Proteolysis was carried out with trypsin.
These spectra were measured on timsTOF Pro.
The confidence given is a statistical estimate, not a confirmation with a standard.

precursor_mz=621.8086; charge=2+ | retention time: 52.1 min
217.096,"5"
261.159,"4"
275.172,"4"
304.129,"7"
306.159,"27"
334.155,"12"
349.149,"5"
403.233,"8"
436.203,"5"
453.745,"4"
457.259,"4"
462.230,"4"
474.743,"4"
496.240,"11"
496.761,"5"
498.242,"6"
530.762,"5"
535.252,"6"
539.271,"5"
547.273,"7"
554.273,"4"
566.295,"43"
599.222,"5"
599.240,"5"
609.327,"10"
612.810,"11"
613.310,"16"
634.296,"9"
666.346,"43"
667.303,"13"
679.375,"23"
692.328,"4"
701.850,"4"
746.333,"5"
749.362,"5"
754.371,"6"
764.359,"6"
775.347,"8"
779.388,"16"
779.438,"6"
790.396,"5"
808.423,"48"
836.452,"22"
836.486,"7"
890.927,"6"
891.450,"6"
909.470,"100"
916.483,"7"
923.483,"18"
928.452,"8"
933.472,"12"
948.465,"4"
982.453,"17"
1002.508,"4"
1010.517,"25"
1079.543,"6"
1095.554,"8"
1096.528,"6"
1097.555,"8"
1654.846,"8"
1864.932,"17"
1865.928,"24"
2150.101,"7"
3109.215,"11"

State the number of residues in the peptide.
Number of residues: 10.

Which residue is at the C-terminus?
Lysine (K).

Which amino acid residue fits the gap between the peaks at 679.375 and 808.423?
Observed 129.048, residue mass 129.043, matched to glutamate (E).

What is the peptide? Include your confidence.
- FWTEIYQGAK (99%)

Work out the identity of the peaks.
y3 (275.172); y4 (403.233); y5 (566.295); y6 (679.375); y7 (808.423); y8 (909.470); y9 (1095.554); b2 (334.155); b9 (1096.528); y7-18 (790.396); y8-18 (891.450); y9-18^2+ (539.271); a2 (306.159); parent-18^2+ (612.810); int(YQG) (349.149); parent-18^2+ M+1 (613.310)

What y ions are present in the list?
y3, y4, y5, y6, y7, y8 and y9.